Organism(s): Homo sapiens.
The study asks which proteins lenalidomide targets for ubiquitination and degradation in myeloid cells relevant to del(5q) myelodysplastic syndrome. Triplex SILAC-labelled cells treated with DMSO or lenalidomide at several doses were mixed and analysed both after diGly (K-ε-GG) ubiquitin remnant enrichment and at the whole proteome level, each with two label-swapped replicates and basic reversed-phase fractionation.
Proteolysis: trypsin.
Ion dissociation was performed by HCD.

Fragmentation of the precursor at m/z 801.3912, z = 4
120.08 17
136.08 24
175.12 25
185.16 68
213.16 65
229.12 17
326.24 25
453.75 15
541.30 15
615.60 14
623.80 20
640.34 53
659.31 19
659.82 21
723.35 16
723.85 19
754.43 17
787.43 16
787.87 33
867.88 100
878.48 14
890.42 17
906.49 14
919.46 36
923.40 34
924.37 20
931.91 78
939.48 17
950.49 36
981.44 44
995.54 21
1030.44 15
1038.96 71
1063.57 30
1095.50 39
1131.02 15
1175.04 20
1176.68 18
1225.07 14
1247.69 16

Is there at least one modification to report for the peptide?
Yes. Present: carbamidomethylation on C15.

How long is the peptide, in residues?
28 residues in total.

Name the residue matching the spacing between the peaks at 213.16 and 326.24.
The step is 113.08; leucine or isoleucine (L/I) has residue mass 113.08 and matches it.

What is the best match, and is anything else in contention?
VLILDEATSALDVQC[Carbamidomethyl]EQALQDWNSRGDR
Confidence: 0.99
Next best: none found

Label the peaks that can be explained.
175.12 is y1, 185.16 is a2, 213.16 is b2, 229.12 is internal LD, 326.24 is b3, 623.80 is y10 2+, 659.31 is y11 2+, 659.82 is y11 2+ iso1, 723.35 is y12 2+, 723.85 is y12 2+ iso1, 754.43 is b7, 787.87 is y13 2+, 867.88 is y14 2+, 890.42 is y7, 923.40 is y15-NH3 2+, 931.91 is y15 2+, 981.44 is y16 2+, 995.54 is b10-H2O, 1030.44 is y17-NH3 2+, 1038.96 is y17 2+, 1095.50 is y18 2+, 1131.02 is y19 2+, 1225.07 is y21 2+

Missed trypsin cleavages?
1, after R25.